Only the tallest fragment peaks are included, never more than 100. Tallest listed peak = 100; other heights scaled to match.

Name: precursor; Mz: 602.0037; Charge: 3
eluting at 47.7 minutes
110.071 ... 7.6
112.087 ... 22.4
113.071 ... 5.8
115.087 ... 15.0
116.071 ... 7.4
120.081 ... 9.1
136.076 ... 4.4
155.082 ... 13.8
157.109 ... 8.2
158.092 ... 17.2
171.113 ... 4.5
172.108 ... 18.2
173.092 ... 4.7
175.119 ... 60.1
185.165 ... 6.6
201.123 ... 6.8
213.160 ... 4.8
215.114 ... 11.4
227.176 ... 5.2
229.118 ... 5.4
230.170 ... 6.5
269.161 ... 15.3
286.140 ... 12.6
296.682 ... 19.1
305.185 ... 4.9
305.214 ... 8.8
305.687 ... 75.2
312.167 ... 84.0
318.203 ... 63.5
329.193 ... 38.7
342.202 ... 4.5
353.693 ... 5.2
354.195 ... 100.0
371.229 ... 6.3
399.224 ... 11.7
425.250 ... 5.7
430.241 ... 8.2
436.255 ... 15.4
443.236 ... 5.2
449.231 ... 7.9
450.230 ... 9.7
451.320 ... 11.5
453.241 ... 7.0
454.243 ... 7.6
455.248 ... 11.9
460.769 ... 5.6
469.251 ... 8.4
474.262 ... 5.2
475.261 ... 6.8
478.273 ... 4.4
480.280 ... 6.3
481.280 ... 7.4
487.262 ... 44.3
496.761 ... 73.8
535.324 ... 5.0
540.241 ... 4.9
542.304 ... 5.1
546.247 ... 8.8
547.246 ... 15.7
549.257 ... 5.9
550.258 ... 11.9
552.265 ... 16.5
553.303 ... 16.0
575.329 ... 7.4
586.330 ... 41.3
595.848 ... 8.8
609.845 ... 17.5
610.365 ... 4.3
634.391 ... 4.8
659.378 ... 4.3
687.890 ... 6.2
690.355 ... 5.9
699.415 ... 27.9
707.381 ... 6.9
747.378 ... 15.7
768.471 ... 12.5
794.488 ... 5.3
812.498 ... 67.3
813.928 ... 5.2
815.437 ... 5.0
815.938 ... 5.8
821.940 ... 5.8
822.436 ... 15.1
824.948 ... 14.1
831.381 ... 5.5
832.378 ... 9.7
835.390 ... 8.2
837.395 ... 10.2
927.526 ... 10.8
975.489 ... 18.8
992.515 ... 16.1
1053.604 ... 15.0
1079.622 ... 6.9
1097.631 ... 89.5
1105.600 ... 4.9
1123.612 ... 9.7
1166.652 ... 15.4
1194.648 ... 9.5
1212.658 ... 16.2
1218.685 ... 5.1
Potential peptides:
#1 [TMTpro]-MRN[Deamidated]GIDILVGTPGR - near certain
Mods: a TMTpro tag on the N-terminus and deamidation on N3 | Precursor mass error: -5.8 ppm | Share of listed intensity explained: 64% | Bonds covered: 11 of 13 | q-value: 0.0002 | Species: Homo sapiens | Precursor neutral mass: 1802.989 Da | Order taken from the database: G4-I5, P12-G13
What each peak is: 112.09 -> R-NH3 immonium, 155.08 -> int PG, 157.11 -> y1-H2O, 158.09 -> y1-NH3, 171.11 -> int GI, 175.12 -> y1, 185.17 -> int LV-CO, 201.12 -> int ID-CO, 213.16 -> int LV, 215.11 -> y2-NH3, 227.18 -> int IL, 229.12 -> int ID, 286.14 -> int N[Deamidated]GI, 296.68 -> b2 2+, 305.21 -> intact tag, 312.17 -> y3-NH3, 329.19 -> y3, 342.20 -> int IDI, 354.20 -> b3 2+, 371.23 -> int LVGT, 399.22 -> int GIDI, 430.24 -> y4, 436.26 -> b1, 469.25 -> y5-H2O, 487.26 -> y5, 496.76 -> b6 2+, 553.30 -> b7 2+, 575.33 -> b2-NH3, 586.33 -> y6, 609.85 -> b8 2+, 659.38 -> b9 2+, 687.89 -> b10 2+, 690.36 -> b3-NH3, 699.42 -> y7, 707.38 -> b3, 747.38 -> b4-NH3, 794.49 -> y8-H2O, 812.50 -> y8, 927.53 -> y9, 975.49 -> b6-NH3, 992.52 -> b6, 1079.62 -> y11-H2O, 1097.63 -> y11, 1105.60 -> b7, 1194.65 -> y12-H2O, 1212.66 -> y12, 1218.69 -> b8

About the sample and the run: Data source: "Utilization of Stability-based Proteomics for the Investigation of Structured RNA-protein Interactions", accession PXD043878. In terms of species, the sample is from Homo sapiens. The sample: strain: LNCaP; material: nuclear lysate. The digestion used trypsin. MS instrument: Orbitrap Exploris 480 | fragmentation: HCD.